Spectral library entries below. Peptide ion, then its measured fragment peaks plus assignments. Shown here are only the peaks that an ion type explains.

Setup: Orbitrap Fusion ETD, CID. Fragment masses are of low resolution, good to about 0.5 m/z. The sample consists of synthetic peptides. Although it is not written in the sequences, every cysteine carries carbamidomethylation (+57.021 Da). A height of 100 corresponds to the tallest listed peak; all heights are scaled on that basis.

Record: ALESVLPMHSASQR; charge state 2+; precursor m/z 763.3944
383.18  3 (b4-H2O) / 390.26  2 (y3) / 401.23  2 (b4) / 472.23  3 (a5) / 482.29  11 (b5-H2O)
483.25  2 (b5-H2O M+1) / 500.31  6 (b5) / 548.30  8 (y5) / 549.23  2 (y5 M+1) / 585.37  2 (a6)
595.34  6 (b6-H2O) / 596.34  2 (b6-H2O M+1) / 606.79  9 (y11++) / 613.40  6 (b6) / 614.41  3 (b6 M+1)
671.48  8 (y12++) / 685.35  6 (y6) / 686.33  2 (y6 M+1) / 710.56  2 (b7) / 754.19  18 (prec-H2O++)
816.34  2 (y7) / 896.46  2 (y8-NH3) / 913.43  100 (y8) / 914.42  35 (y8 M+1) / 978.46  5 (b9)
979.40  3 (b9 M+1) / 1026.53  30 (y9) / 1027.48  12 (y9 M+1) / 1125.53  3 (y10) / 1212.55  2 (y11)
Chance of being right: 0.99

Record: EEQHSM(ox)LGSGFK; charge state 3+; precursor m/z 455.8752
427.34  30 (b7-H2O++) / 438.25  49 (y4) / 439.19  8 (y4 M+1) / 450.09  100 (prec-H2O+++) / 490.24  19 (y9++)
495.24  40 (y5) / 496.25  10 (y5 M+1) / 608.36  27 (y6) / 609.36  13 (y6 M+1) / 740.26  26 (b6-H2O)
741.26  9 (b6-H2O M+1)
Chance of being right: 0.99

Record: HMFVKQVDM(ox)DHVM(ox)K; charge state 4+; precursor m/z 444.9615
269.12  25 (b2) / 393.17  25 (y3) / 435.72  76 (b7++) / 503.85  100 (y8++ or y12+++) / 515.26  78 (b4)
516.33  33 (b4 M+1) / 544.51  79 (b13+++) / 643.33  40 (b5) / 644.36  16 (b5 M+1)
Chance of being right: 0.99

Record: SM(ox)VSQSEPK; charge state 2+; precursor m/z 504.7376
226.19  3 (y2-H2O) / 235.12  40 (b2) / 244.17  25 (y2) / 316.20  2 (b3-H2O) / 334.18  24 (b3)
355.19  4 (y3-H2O) / 373.25  4 (y3) / 421.25  5 (b4) / 460.31  12 (y4) / 495.60  48 (prec-H2O++)
531.31  3 (b5-H2O) / 532.29  3 (b5-NH3) / 549.26  3 (b5) / 588.27  9 (y5) / 589.27  2 (y5 M+1)
618.32  3 (b6-H2O) / 636.28  4 (b6) / 675.37  64 (y6) / 676.39  18 (y6 M+1) / 747.31  8 (b7-H2O)
765.38  20 (b7) / 766.33  5 (b7 M+1) / 774.43  100 (y7) / 775.40  35 (y7 M+1) / 862.48  3 (b8)
Chance of being right: 0.99

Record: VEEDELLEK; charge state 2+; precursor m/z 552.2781
201.15  17 (a2) / 229.16  31 (b2) / 258.22  4 (y2-H2O) / 276.14  5 (y2) / 358.22  4 (b3)
389.23  6 (y3) / 473.21  4 (b4) / 485.31  4 (y4-NH3) / 543.16  38 (prec-H2O++) / 631.41  8 (y5)
632.42  3 (y5 M+1) / 697.33  2 (b6-H2O) / 715.38  3 (b6) / 746.42  17 (y6) / 747.39  5 (y6 M+1)
828.46  5 (b7) / 829.52  2 (b7 M+1) / 857.48  6 (y7-H2O) / 875.49  100 (y7) / 876.48  41 (y7 M+1)
957.54  6 (b8) / 958.45  2 (b8 M+1) / 1004.50  8 (y8) / 1005.51  3 (y8 M+1)
Chance of being right: 0.99